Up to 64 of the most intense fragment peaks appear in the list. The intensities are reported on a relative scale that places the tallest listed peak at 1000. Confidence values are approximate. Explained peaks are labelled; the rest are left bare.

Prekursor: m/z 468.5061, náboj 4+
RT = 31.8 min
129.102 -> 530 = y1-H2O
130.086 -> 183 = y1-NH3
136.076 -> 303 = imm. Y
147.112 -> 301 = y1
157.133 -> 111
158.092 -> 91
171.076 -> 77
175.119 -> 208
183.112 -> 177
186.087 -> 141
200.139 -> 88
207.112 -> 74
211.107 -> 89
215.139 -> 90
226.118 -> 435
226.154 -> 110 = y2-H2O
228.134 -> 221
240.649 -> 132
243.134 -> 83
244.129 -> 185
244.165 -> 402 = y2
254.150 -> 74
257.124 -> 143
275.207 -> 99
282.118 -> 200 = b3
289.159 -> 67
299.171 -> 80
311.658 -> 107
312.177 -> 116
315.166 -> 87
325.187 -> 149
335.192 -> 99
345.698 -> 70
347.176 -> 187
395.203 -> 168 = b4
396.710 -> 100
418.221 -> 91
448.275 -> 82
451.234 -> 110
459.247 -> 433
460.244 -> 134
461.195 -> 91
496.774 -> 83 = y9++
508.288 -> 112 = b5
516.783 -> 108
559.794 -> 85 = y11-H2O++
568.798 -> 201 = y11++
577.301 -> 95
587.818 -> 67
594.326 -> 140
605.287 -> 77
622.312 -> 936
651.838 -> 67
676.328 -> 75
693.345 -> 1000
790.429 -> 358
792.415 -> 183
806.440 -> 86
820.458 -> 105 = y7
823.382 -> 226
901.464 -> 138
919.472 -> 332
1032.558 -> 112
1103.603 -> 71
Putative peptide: SGHIINIGSTAGKEVYPK, probability 0.90
Elemental formula: C83H135N23O26
Precursor error: +0.2 ppm
Share of listed intensity explained: 24%
Backbone bonds with an ion: 8 of 17
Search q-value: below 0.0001
Observed mass: 1869.995 Da
Probably co-isolated: LNAAIEGTDLEKK (3+), giving 228.134 -> b2, 275.207 -> y2, 299.171 -> b3, 790.429 -> y7, 919.472 -> y8, 1032.558 -> y9

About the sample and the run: Sample species: Maribacter sp. MAR_2009_72. Sample conditions: strain: MAR_2009_72 (DSM 29384); material: cells; medium: HaHa_100V with 0.3 g/L casamino acids; treatment: galactose; dose: 2 g/L; time: harvest at OD600 0.25. Protease used: trypsin. Instrument: Q Exactive HF, HCD.